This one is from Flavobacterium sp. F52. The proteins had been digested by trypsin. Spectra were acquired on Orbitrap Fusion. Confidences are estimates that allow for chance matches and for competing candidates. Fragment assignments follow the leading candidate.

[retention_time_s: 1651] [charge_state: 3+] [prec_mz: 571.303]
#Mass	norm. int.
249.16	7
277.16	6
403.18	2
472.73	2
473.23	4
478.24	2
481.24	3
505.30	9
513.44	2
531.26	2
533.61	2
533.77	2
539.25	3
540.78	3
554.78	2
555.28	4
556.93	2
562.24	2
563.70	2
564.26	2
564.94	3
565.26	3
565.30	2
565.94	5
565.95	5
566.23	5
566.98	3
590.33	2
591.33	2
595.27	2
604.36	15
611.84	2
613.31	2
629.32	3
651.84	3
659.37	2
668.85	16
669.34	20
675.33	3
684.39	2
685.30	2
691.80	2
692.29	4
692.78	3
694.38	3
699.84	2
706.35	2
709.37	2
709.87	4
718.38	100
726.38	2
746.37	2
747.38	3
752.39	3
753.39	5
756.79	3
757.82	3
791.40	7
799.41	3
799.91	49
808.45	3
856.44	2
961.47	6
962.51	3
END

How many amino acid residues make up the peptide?
Its length is 15 residues.

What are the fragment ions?
y_5 at 505.30, y_6 +V at 604.36, y_8 +GF at 808.45, y_10^2+ +EE at 533.77, y_12^2+ +NR at 668.85, y_13^2+ +V at 718.38, y_14^2+ +Y at 799.91, y_14^3+ at 533.61, b_2 +LY at 277.16, b_8 at 961.47, b_8^2+ at 481.24, b_9^2+ +F at 554.78, y_13-H2O^2+ at 709.37, y_13-NH3^2+ at 709.87, y_14-NH3^2+ at 791.40, b_8-NH3^2+ at 472.73, a_2 at 249.16, precursor-H2O^3+ at 565.30, y_12^2+ M+1 at 669.34

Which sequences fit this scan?
LYVNREEGFVGTSLK
Probability correct: 0.99
Competing matches: nothing close